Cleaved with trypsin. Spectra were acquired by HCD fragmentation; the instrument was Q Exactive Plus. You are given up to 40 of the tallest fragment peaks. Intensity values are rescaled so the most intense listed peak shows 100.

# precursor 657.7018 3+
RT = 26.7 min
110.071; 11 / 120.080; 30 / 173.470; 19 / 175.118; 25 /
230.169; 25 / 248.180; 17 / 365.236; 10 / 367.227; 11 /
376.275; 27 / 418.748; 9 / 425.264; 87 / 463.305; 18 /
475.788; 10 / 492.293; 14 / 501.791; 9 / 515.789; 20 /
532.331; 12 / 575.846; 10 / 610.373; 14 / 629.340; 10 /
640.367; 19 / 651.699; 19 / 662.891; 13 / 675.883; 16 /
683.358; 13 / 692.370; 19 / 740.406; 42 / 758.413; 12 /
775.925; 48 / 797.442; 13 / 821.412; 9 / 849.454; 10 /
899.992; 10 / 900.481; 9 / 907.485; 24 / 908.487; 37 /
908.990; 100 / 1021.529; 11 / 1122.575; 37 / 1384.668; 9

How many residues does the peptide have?
The peptide has 13 residues.

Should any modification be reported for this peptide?
Yes, the following: a TMT 6/10/11-plex tag on the N-terminus and a TMT 6/10/11-plex tag on K1.

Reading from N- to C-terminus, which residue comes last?
R, arginine.

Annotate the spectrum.
175.118 is y1, 492.293 is y4, 692.370 is y6, 821.412 is y7, 1021.529 is y9, 1122.575 is y10, 1384.668 is y12, 425.264 is b3++, 475.788 is b4++, 532.331 is b5++, 575.846 is b6++, 640.367 is b7++, 675.883 is b8++, 740.406 is b9++, 775.925 is b10++, 849.454 is b11++, 651.699 is prec-H2O+++, 120.080 is Imm-F, 230.169 is cleaved tag

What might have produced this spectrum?
(tmt)-K(tmt)FDTLSEAEAFVR 99%

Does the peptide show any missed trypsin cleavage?
The chain stayed uncut after K1, which makes 1.

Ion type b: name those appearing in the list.
b3, b4, b5, b6, b7, b8, b9, b10 and b11.

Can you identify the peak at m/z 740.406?
The m/z 740.406 peak is b9++, meaning the first 9 residues (KFDTLSEAE), charge 2+.

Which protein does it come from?
Ribonuclease H (CTHT_0047370, G0S9W0, Chaetomium thermophilum), residues 135 to 147.